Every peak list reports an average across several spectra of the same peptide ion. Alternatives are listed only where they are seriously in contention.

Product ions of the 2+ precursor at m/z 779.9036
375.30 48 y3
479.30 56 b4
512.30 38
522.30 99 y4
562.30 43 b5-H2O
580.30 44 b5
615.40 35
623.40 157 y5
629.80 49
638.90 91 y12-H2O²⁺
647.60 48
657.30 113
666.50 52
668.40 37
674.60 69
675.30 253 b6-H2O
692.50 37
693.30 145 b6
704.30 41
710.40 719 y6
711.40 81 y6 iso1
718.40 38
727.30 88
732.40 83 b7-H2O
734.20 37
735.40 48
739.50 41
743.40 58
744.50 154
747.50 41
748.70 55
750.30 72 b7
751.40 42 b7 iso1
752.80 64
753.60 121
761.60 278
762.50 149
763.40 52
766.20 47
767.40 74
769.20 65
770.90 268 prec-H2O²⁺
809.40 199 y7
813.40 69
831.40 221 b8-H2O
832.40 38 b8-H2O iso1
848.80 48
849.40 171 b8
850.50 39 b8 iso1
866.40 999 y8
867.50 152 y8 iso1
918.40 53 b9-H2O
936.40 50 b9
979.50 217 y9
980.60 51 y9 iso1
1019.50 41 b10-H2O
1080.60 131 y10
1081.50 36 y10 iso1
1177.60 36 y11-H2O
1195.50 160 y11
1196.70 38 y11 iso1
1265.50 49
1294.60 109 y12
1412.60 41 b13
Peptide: YTVDTLGVSTFVEK [99%]
Modifications: none
Elemental formula: C71H111N15O24
Calculated monoisotopic mass: 1557.7926 Da
Bond coverage: 11 of 13
Protein: Sulfite reductase [NADPH] subunit beta (sir1, Q1K9C2)
Protein positions: 1195-1208
Organism: Schizosaccharomyces pombe

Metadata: This sample is of Schizosaccharomyces pombe origin. The technique used to fragment the peptides was CID. Fragment m/z values are accurate only to about 0.5.